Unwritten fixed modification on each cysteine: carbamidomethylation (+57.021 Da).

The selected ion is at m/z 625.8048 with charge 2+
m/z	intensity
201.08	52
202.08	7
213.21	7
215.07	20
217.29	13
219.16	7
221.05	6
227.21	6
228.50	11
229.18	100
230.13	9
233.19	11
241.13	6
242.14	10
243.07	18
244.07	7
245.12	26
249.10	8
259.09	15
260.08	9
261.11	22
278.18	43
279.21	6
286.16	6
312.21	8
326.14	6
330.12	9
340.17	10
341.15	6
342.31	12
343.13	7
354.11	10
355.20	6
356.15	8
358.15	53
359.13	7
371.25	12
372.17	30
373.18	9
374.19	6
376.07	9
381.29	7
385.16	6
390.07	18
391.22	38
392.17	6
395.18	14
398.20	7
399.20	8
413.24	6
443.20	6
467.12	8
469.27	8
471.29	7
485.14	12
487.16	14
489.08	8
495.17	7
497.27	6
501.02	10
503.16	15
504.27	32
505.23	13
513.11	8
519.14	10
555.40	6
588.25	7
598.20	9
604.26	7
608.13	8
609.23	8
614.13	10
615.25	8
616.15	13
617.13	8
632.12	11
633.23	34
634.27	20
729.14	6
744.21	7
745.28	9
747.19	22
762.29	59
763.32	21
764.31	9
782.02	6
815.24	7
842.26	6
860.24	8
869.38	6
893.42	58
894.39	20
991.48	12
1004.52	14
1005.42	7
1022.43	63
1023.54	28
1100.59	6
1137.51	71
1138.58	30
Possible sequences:
#1 LDEMEELLMK [0.99]
PTMs: none
Precursor mass error: +1.3 ppm
Matched intensity: 54%
Bonds covered: 8 of 9
Protein: Oligopeptidase PepF (pepF, O31605)
Position in protein: 657-666
Protein's organism: Bacillus subtilis
Residues whose order the peaks leave open: M9-K10
Assigned peaks: y2 (278.18) | y3 (391.22) | y4 (504.27) | y5 (633.23) | y6 (762.29) | y7 (893.42) | y8 (1022.43) | y9 (1137.51) | b2 (229.18) | b3 (358.15) | b4 (489.08) | b6 (747.19) | b7 (860.24) | y2-NH3 (261.11) | b3-H2O (340.17) | b4-H2O (471.29) | b7-H2O (842.26) | a2 (201.08) | a3 (330.12) | b3 13C (359.13) | y3 13C (392.17) | y4 13C (505.23) | y6 13C (763.32) | y7 13C (894.39) | y8 13C (1023.54) | y9 13C (1138.58)

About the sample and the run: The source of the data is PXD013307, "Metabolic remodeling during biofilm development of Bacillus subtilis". The sample under study is from Bacillus subtilis subsp. subtilis NCIB 3610 = ATCC 6051 = DSM 10. Experimental condition: strain: NCIB 3610; material: pellicle biofilm cells; time: 32 h. enzyme=trypsin. Precursors were fragmented using HCD. The fragment scans are low resolution (about ±0.5 m/z).